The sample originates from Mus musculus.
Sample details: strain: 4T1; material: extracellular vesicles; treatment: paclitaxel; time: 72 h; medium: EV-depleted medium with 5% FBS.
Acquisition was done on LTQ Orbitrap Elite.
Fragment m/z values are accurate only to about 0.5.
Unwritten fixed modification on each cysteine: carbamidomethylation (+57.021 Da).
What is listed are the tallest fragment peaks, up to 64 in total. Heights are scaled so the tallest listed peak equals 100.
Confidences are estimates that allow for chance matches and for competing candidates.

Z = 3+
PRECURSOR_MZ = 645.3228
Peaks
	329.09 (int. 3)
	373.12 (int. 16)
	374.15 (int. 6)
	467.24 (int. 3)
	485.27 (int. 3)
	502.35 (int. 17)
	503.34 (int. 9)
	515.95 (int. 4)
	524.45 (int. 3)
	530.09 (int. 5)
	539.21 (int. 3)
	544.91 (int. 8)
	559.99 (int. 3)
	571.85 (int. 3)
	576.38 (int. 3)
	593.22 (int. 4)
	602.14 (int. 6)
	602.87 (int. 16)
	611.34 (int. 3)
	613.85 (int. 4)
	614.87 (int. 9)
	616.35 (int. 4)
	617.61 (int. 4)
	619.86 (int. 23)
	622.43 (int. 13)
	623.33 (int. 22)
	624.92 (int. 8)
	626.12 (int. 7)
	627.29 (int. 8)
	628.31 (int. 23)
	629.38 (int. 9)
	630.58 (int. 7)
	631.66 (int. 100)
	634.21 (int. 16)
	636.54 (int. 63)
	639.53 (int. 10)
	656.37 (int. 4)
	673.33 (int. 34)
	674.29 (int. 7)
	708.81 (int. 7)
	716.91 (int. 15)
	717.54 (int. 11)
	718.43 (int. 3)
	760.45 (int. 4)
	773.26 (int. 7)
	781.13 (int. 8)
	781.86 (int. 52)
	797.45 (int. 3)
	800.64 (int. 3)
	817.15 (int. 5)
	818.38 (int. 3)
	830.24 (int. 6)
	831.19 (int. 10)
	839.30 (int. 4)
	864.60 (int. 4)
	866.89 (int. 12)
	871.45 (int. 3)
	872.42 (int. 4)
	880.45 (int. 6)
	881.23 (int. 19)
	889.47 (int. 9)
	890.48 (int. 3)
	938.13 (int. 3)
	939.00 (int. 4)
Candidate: RTDKGDQSLRCDEVVR
Confidence: confident, 99%
PTMs: only the fixed ones; Chemical formula: C76H132N28O29S; Mass error: +1.5 ppm; Matched intensity: 35%; Cleavages seen: 5 of 15; Protein match: Tumor-associated calcium signal transducer 2 (Tacstd2, Q8BGV3); Residues: 129-144; Organism: Mus musculus; Observed mass: 1932.947 Da; Order taken from the database: T2-K4, G5-D6, Q7-D12, E13-V14, V15-R16
Fragment annotation: b3 or y3 (373.12), y4 (502.35), y10-H2O 2+ (622.43), y10 2+ (631.66), precursor-H2O 3+ (639.53), b6 (673.33), b6 M+1 (674.29), b12 2+ (716.91), y12 2+ (717.54), b14 2+ (831.19), y15 2+ (889.47)